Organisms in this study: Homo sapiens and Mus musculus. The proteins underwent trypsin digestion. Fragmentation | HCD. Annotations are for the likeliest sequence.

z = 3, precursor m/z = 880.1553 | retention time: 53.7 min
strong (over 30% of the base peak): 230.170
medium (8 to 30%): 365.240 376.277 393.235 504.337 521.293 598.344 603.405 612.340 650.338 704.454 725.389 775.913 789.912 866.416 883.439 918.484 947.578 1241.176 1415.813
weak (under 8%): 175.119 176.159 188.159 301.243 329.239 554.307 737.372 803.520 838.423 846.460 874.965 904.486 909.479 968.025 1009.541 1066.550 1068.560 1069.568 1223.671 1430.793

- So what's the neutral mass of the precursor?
  Mass (neutral) 2637.444 Da, computed as (m/z − 1.00728) × 3.

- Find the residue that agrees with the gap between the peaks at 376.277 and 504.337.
  They sit 128.060 apart, and that matches glutamine (Q) (residue mass 128.059).

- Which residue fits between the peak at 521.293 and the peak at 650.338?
  With a residue mass of 129.043, glutamate (E) matches the gap of 129.045.

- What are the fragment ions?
  230.170 intact tag, 376.277 y1, 704.454 y4, 504.337 y2, 789.912 b9^2+, 612.340 b6^2+, 393.235 b1, 947.578 y7, 866.416 b5, 1415.813 y11, 603.405 y3, 725.389 b8^2+, 650.338 b3, 918.484 b12^2+, 365.240 a1, 521.293 b2, 1223.671 b6, 737.372 b4, 874.965 b11^2+, 1009.541 b14-18^2+, 968.025 b13^2+, 846.460 b10^2+, 838.423 a5, 803.520 y5, 909.479 b12-18^2+

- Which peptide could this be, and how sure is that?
  [TMT6plex]-YQESEK[TMT6plex]PEELGSVTVQK[TMT6plex] (0.99)

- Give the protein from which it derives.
  Mitochondrial carrier homolog 2 (Mtch2, Q791V5, Mus musculus), residues 95 to 111.

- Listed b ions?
  b1, b2, b3, b4, b5, b6, b8, b9, b10, b11, b12 and b13.

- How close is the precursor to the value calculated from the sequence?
  The calculated m/z equals 880.1563; accordingly, the error equals -1.1 ppm.

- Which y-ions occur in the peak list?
  y1, y2, y3, y4, y5, y7 and y11.